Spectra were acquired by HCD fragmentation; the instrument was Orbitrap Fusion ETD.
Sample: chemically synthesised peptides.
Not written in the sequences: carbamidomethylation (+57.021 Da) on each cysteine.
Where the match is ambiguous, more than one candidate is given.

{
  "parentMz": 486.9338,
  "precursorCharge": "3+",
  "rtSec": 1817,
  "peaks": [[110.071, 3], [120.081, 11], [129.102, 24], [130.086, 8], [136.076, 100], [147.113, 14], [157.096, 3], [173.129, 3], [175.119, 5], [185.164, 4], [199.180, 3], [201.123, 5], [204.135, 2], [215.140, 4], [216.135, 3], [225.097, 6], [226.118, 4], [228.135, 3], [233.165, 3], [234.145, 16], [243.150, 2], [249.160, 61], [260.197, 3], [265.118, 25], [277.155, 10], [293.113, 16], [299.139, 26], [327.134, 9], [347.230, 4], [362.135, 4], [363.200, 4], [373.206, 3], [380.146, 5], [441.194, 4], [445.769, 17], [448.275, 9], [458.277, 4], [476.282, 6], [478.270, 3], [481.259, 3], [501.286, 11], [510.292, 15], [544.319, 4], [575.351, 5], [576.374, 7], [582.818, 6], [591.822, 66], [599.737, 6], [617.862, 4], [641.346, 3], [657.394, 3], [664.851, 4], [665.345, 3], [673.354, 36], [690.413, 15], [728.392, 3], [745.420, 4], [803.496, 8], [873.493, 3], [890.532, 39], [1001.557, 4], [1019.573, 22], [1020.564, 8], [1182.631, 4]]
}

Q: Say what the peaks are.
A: [(147.11, "y1"), (234.15, "y2"), (347.23, "y3"), (448.28, "y4"), (576.37, "y5"), (690.41, "y6"), (803.50, "y7"), (890.53, "y8"), (445.77, "y8²⁺"), (1019.57, "y9"), (510.29, "y9²⁺"), (1182.63, "y10"), (591.82, "y10²⁺"), (673.35, "y11²⁺"), (277.16, "b2"), (129.10, "y1-H2O"), (130.09, "y1-NH3"), (216.14, "y2-H2O"), (1001.56, "y9-H2O"), (501.29, "y9-H2O²⁺"), (582.82, "y10-H2O²⁺"), (249.16, "a2"), (481.26, "parent-NH3³⁺"), (173.13, "int. SL-CO"), (201.12, "int. SL"), (215.14, "int. TL"), (228.14, "int. LN"), (265.12, "int. YE-CO"), (293.11, "int. YE"), (299.14, "int. YY-CO"), (327.13, "int. YY"), (362.14, "int. YES-H2O"), (380.15, "int. YES"), (136.08, "imm(Y)"), (1020.56, "y9 isotope")]

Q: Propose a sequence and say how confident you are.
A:
  LYYESLNKTLSK (99%)

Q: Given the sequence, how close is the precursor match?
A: Referenced to the computed m/z of 486.9328, the error is +2.0 ppm.

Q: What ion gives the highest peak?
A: Peak at m/z 136.076, assigned imm(Y): the immonium ion of tyrosine.